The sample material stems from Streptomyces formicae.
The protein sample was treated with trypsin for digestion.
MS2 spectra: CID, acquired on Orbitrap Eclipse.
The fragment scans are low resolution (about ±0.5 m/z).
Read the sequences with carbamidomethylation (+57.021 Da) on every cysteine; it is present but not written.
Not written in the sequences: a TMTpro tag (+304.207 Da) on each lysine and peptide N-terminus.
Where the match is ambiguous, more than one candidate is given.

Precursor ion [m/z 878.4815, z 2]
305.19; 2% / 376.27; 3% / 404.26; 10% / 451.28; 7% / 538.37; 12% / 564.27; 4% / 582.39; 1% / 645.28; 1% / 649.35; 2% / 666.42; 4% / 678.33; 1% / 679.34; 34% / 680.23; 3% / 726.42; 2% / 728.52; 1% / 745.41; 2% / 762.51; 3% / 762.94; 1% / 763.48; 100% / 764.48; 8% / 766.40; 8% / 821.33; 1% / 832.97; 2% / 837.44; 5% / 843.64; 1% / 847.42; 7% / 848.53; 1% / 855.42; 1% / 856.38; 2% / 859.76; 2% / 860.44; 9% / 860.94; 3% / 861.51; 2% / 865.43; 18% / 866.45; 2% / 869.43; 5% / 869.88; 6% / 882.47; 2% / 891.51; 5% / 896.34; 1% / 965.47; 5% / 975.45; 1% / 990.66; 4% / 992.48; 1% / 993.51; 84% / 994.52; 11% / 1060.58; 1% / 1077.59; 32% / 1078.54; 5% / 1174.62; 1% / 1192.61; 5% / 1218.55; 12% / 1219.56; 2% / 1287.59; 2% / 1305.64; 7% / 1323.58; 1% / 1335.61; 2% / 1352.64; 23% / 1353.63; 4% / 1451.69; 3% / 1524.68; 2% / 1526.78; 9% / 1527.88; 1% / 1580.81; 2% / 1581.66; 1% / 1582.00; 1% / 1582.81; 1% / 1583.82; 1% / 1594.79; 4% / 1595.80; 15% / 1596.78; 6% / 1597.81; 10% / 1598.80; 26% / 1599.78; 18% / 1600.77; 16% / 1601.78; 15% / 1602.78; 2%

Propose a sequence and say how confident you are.
VCDSVQPQSK
Match confidence: 99%

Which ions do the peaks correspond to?
451.28 y1 | 538.37 y2 | 666.42 y3 | 763.48 y4 | 891.51 y5 | 990.66 y6 | 1077.59 y7 | 1192.61 y8 | 1352.64 y9 | 404.26 b1 | 564.27 b2 | 679.34 b3 | 766.40 b4 | 865.43 b5 | 993.51 b6 | 1218.55 b8 | 1305.64 b9 | 847.42 b5-H2O | 376.27 a1 | 837.44 a5 | 965.47 a6 | 869.43 parent-H2O(2+) | 680.23 b3 13C | 764.48 y4 13C | 848.53 b5-H2O 13C | 866.45 b5 13C | 994.52 b6 13C | 1078.54 y7 13C | 1219.56 b8 13C | 1353.63 y9 13C

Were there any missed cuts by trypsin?
Zero.

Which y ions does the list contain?
y1, y2, y3, y4, y5, y6, y7, y8 and y9.